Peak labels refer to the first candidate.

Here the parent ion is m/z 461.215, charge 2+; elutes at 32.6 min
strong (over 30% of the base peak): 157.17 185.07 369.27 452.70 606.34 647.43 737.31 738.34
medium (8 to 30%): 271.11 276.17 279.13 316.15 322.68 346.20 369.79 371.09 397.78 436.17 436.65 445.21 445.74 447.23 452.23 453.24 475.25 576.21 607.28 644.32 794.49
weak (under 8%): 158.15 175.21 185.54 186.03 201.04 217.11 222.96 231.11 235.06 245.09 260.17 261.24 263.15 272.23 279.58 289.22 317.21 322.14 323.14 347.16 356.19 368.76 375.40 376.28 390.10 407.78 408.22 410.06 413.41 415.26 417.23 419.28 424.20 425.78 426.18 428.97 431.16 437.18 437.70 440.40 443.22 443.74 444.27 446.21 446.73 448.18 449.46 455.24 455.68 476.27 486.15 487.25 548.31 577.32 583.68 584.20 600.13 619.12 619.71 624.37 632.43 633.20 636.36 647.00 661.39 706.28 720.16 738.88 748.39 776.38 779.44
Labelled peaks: 175.21 is y1 +R | 289.22 is y2 +N | 346.20 is y3 +G | 475.25 is y4 +E | 606.34 is y5 +M | 737.31 is y6 +M | 369.27 is y6++ | 185.07 is b2 +AI | 316.15 is b3 +M | 447.23 is b4 +M | 576.21 is b5 +E | 633.20 is b6 +G | 271.11 is y2-H2O | 157.17 is a2 | 452.70 is parent-H2O++ | 476.27 is y4 isotope | 607.28 is y5 isotope | 738.34 is y6 isotope
Potential peptides: {"AIMMEGNR": "99%"}
Formula: C36H64N12O12S2; Monoisotopic mass: 920.4208 Da; Intensity explained: 52%; Backbone bonds with an ion: 6 of 7; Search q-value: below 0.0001; From protein: cGMP-dependent protein kinase (AB1Y20_009319, A0AB34K408); Species: Prymnesium parvum; Neutral mass: 920.415 Da; Order not fixed by the main ion series: A1-I2

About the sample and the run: Species: Prymnesium parvum. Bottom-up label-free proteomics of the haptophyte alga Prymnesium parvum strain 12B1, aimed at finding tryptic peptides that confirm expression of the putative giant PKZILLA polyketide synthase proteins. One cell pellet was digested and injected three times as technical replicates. Experimental condition: strain: 12B1; material: lyophilized cell pellet; extract: tryptic peptides (urea/SDS lysate). Proteins were cut into peptides with trypsin. Spectra were recorded on Orbitrap Fusion using CID fragmentation. Low-resolution MS/MS; allow 0.5 m/z on fragment masses.